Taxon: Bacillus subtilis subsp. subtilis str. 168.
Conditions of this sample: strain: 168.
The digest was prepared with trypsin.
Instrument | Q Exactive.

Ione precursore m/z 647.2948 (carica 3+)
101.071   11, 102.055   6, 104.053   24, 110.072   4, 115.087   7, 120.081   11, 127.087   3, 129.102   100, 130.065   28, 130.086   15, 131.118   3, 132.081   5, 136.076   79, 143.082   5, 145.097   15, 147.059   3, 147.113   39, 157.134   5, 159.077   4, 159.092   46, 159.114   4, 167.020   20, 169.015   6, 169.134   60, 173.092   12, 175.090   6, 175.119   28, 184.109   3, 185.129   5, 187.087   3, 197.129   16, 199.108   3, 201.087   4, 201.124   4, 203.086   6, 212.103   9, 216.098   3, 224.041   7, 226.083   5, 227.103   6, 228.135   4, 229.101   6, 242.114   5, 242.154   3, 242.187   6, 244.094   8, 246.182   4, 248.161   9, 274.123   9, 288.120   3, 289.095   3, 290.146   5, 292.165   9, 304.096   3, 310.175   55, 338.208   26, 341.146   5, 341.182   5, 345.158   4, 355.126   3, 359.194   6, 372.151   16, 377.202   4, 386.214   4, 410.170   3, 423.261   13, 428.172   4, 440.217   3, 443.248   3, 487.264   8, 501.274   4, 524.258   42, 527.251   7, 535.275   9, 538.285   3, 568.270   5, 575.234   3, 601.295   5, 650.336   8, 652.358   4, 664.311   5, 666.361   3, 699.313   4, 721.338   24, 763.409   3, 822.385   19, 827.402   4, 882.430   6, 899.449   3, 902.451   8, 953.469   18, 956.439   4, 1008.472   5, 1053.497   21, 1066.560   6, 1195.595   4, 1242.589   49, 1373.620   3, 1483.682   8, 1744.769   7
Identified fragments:
- 147.11: y1+ +K
- 248.16: y2+ +T
- 377.20: y3+ +E
- 535.28: y5+ +SA
- 664.31: y6+ +E
- 721.34: y7+ +G
- 822.39: y8+ +T
- 1008.47: y9+ +W
- 173.09: b2+ +TA
- 359.19: b4+ +SV
- 601.30: b6+ +QN
- 129.10: y1-H2O+
- 130.09: y1-NH3+
- 242.11: b3-H2O+
- 341.18: b4-H2O+
- 145.10: a2+
- 288.12: int(TGE)
- 345.16: int(WTG)
- 101.07: Q immonium
- 102.06: E immonium
- 104.05: M immonium
- 159.09: W immonium
Sequences that fit:
1. TASVQNMAEWTGESAETK - high, 99%
Modified residues: none | Elemental formula: C80H126N22O32S | Calculated monoisotopic mass: 1938.8629 Da | Mass error: -0.2 ppm | Explained intensity: 32% | Cleavages seen: 11 of 17 | Protein match: Uncharacterized metallophosphoesterase YunD (yunD, O32133) | Residues: 246-263 | Species: Bacillus subtilis | Stretches of unproven order: T1-A2, S3-V4, Q5-N6, M7-E9, S14-A15